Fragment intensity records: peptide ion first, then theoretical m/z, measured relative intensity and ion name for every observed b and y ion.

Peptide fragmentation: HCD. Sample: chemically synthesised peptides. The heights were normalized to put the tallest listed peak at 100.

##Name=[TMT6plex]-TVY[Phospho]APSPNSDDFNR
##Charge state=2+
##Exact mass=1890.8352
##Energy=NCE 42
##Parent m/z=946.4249
mz           I(rel)       Ion
175.119      48           y1
289.162      10           y2
331.218      83           b1
430.286      57           b2
436.230      100          y3
482.710      1            y8^2
551.257      59           y4
666.284      5            y5
673.316      33           b3
744.353      15           b4
753.316      6            y6
841.406      2            b5
867.359      3            y7
928.438      4            b6
964.412      18           y8
1051.444     4            y9
1148.497     20           y10
1219.534     6            y11
1462.563     1            y12
$$$$

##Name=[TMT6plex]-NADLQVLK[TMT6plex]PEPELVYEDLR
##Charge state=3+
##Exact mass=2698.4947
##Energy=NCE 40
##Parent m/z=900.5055
mz           I(rel)       Ion
175.119      29           y1
288.203      100          y2
344.213      17           b1
403.230      7            y3
415.250      11           b2
530.277      62           b3
532.273      3            y4
567.295      1            y9^2
643.361      20           b4
670.919      22           b8^2
695.336      5            y5
719.445      1            b9^2
771.420      49           b5
783.966      8            b10^2
794.404      3            y6
858.972      2            y12^2
870.488      26           b6
897.014      7            b12^2
907.488      9            y7
953.556      3            b13^2
983.572      15           b7
1036.531     1            y8
1085.620     1            y16^2
1133.584     28           y9
1206.657     1            b17^2
1262.626     3            y10
1340.830     2            b8
1359.679     32           y11
1716.937     2            y12
1830.021     1            y13
$$$$

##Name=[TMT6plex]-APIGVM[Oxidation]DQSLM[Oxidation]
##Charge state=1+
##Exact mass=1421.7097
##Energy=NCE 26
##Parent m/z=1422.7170
mz           I(rel)       Ion
301.207      19           b1
398.260      3            b2
494.228      3            y4
511.344      29           b3
568.366      9            b4
667.434      32           b5
756.290      4            y6
814.469      15           b6
912.380      7            y8
929.496      69           b7
1057.555     30           b8
1122.517     100          y10
1144.587     32           b9
1257.671     72           b10
$$$$

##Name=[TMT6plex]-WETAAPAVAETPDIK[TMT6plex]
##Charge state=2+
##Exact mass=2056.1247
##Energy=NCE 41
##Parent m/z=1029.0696
mz           I(rel)       Ion
376.276      67           y1
416.250      44           b1
489.360      100          y2
545.292      66           b2
604.387      5            y3
646.340      73           b3
701.440      58           y4
717.377      78           b4
788.414      60           b5
802.487      11           y5
885.467      4            b6
931.530      4            y6
956.504      14           b7
1002.567     6            y7
1055.572     5            b8
1101.635     1            y8
1126.609     3            b9
1172.672     1            y9
1255.652     2            b10
1269.725     4            y10
$$$$